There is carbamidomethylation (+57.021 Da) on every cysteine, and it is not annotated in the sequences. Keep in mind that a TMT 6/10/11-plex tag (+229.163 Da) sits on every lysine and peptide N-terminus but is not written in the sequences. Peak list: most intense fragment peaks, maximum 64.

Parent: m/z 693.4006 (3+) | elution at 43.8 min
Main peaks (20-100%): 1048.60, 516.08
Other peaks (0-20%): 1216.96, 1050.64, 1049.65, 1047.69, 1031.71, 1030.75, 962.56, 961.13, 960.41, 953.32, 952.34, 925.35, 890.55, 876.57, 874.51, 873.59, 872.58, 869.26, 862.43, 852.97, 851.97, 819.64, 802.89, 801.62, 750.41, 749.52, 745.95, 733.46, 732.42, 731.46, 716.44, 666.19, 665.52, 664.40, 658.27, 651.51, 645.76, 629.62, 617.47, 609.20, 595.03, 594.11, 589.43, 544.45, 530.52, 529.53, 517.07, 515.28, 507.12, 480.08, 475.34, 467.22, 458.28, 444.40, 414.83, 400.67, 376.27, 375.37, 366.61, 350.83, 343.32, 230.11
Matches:
  LKQSN(+0.98)GEICNVK [95%]
Mods: deamidation on N5 | Formula: C81[13C]12H159N20[15N]3O27S | Calculated mass: 2077.1810 Da | Precursor mass error: -0.5 ppm | Matched intensity: 58% | Cleavages seen: 9 of 11 | Precursor neutral mass: 2077.180 Da | Stretches of unproven order: S4-N5, G6-E7
Annotation:
mz,ion
343.32,b1
350.83,b2++
376.27,y1
414.83,b3++
475.34,y2
516.08,b5++
589.43,y3
609.20,b7++
665.52,b8++
732.42,y4-NH3
733.46,y4-NH3 13C
749.52,y4
750.41,y4 13C
802.89,b10++
851.97,b11++
862.43,y5
1030.75,b5
1031.71,b5 13C
1048.60,y7
1049.65,y7 13C

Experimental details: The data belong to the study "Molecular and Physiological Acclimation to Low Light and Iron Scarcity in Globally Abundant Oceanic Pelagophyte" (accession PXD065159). Species of origin: Pelagomonas calceolata. The digest was prepared with trypsin. The fragmentation method was CID, and the measurements were made on LTQ Orbitrap Velos. The fragment scans are low resolution (about ±0.5 m/z).